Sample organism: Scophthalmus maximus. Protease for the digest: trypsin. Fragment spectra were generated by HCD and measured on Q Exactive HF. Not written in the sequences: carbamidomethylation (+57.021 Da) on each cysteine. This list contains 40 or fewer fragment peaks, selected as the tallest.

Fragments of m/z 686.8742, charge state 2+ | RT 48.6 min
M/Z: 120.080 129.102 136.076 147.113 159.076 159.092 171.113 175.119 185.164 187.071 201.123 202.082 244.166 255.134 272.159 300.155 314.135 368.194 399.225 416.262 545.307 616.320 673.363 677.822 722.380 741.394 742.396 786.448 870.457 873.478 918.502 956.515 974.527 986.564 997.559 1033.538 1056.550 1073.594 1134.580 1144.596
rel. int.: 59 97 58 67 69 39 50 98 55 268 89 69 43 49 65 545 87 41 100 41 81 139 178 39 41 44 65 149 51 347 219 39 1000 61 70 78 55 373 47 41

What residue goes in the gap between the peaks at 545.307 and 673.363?
With a residue mass of 128.059, glutamine (Q) matches the gap of 128.056.

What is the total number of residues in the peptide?
The peptide has 12 residues.

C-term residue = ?
Arginine, written R.

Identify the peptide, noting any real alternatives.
{"DALVTSLQEQLR": "confident, 99%"}

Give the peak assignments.
a2 159.08
y1 175.12
b2 187.07
internal VT 201.12
a3 272.16
b3 300.16
b4 399.23
y3 416.26
y4 545.31
y5 673.36
y6 786.45
y7 873.48
y8-H2O 956.52
y8 974.53
y9 1073.59